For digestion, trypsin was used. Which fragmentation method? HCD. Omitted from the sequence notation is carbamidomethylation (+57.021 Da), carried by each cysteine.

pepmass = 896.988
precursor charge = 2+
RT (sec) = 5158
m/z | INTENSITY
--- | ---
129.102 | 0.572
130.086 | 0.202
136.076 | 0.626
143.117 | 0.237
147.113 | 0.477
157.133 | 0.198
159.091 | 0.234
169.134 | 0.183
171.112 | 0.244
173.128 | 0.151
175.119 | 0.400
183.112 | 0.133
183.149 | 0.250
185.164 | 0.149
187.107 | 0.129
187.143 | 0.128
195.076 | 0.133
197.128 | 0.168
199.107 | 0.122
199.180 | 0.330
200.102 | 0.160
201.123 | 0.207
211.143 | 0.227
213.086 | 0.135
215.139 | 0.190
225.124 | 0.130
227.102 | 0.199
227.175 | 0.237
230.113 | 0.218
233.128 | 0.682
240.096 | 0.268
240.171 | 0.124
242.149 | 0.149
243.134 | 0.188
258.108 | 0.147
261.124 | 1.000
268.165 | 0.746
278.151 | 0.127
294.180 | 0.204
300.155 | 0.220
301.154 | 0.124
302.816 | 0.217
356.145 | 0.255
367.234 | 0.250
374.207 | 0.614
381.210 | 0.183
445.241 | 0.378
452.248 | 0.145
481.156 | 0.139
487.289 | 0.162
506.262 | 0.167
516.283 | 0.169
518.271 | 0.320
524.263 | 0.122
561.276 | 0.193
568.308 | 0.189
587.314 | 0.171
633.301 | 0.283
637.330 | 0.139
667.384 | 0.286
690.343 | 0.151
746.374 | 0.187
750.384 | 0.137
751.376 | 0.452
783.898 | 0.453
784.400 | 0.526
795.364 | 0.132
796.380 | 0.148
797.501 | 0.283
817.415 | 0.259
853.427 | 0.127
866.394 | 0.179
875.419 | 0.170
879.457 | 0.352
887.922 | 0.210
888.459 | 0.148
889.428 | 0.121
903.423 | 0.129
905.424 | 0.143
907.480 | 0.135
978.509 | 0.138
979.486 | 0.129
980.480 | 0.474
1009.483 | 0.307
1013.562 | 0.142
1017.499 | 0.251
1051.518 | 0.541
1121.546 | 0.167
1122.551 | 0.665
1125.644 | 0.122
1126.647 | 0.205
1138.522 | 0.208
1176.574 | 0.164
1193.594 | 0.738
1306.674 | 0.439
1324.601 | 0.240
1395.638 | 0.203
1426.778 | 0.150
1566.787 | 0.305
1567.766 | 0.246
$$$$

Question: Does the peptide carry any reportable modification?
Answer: No, none to report.

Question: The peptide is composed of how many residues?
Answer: A total of 16 residues.

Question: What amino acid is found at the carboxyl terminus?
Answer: K (lysine).

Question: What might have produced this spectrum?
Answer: ILPYLAAAYALDHFSK 0.98

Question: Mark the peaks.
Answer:
129.102  y1-H2O
130.086  y1-NH3
136.076  imm. Y
147.113  y1
199.180  a2
227.175  b2
300.155  int(ALD)
374.207  int(LPY)
381.210  y3
445.241  int(PYLA)
487.289  b4
516.283  int(PYLAA)
518.271  y4
587.314  int(PYLAAA)
633.301  y5
746.374  y6
783.898  y14(2+)
784.400  y14(2+) M+1
817.415  y7
888.459  precursor-NH3(2+)
980.480  y8
1051.518  y9
1122.551  y10
1176.574  y11-NH3
1193.594  y11
1306.674  y12
1566.787  y14

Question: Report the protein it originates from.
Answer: Peroxisomal acyl-coenzyme A oxidase 3 (Acox3, Q9EPL9), residues 356 to 371.